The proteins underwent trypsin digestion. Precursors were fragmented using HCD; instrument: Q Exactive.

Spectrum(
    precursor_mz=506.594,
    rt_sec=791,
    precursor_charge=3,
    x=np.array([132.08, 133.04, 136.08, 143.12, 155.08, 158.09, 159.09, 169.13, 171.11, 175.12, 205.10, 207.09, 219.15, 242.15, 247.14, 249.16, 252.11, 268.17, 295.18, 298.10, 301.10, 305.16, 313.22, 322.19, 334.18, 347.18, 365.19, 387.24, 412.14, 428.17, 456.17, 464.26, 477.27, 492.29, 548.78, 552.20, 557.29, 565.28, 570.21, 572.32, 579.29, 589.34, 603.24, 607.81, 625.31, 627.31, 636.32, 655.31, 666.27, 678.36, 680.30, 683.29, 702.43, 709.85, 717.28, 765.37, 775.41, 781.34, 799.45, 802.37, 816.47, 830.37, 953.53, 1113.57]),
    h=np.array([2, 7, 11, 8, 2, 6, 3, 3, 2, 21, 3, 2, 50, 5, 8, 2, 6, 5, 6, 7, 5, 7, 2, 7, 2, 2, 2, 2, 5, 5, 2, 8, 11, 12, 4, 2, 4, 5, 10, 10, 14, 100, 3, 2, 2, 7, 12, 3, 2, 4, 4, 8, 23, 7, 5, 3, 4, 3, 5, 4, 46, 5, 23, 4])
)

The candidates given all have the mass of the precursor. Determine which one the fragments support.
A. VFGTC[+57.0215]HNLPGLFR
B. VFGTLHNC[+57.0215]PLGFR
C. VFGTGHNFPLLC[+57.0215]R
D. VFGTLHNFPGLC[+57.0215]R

A fits best.

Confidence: 99%
Fragment ions: 133.04 is imm C(cam), 143.12 is int GL-CO, 155.08 is int PG, 158.09 is y1-NH3, 171.11 is int GL, 175.12 is y1, 205.10 is int FG, 219.15 is a2, 247.14 is b2, 252.11 is int HN, 268.17 is int LPG, 295.18 is y5++, 298.10 is int C[+57.0215]H, 305.16 is y2-NH3, 322.19 is y2, 365.19 is int HNL, 412.14 is int C[+57.0215]HN, 456.17 is int GTC[+57.0215]H, 477.27 is y8++, 492.29 is y4, 548.78 is y9-NH3++, 557.29 is y9++, 572.32 is y5-NH3, 589.34 is y5, 607.81 is y10++, 627.31 is y11-H2O++, 636.32 is y11++, 702.43 is y6, 709.85 is y12++, 799.45 is y7-NH3, 816.47 is y7, 953.53 is y8, 1113.57 is y9